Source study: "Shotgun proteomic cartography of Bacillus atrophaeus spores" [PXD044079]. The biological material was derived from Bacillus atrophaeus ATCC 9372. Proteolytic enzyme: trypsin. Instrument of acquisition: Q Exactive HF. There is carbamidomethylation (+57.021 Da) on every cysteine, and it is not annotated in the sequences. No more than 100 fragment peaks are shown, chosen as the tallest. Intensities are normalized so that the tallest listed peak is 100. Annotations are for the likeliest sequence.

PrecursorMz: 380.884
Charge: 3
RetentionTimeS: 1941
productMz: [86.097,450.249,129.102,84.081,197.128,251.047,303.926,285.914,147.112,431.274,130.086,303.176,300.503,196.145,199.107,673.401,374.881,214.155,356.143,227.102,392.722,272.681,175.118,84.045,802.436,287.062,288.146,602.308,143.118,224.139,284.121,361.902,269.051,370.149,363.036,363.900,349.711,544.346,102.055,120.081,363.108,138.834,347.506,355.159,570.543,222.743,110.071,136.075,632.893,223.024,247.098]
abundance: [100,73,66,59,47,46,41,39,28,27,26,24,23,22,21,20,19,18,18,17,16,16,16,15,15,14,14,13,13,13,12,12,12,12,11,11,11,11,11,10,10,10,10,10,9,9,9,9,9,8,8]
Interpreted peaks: E-H2O immonium at 84.045 | K-NH3 immonium at 84.081 | L/I immonium at 86.097 | E immonium at 102.055 | y1+ at 175.118 | a2+ at 214.155 | b2-H2O+ at 224.139 | y4++ at 272.681 | y7+++ at 300.503 | y2+ at 303.176 | int PEE at 356.143 | p-H2O+++ at 374.881 | y6-H2O++ at 392.722 | y3+ at 431.274 | y7++ at 450.249 | y4+ at 544.346 | y5+ at 673.401 | y6+ at 802.436
Proposed peptide: QLPEEIKQR (99%)
Calculated monoisotopic mass: 1139.6299 Da
Share of listed intensity explained: 45%
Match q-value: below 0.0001
Source protein: UV DNA damage endonuclease (uvsE, A0ABM5M215)
Protein's organism: Bacillus atrophaeus
Observed mass: 1139.630 Da
Order not shown by the fragments: Q1-L2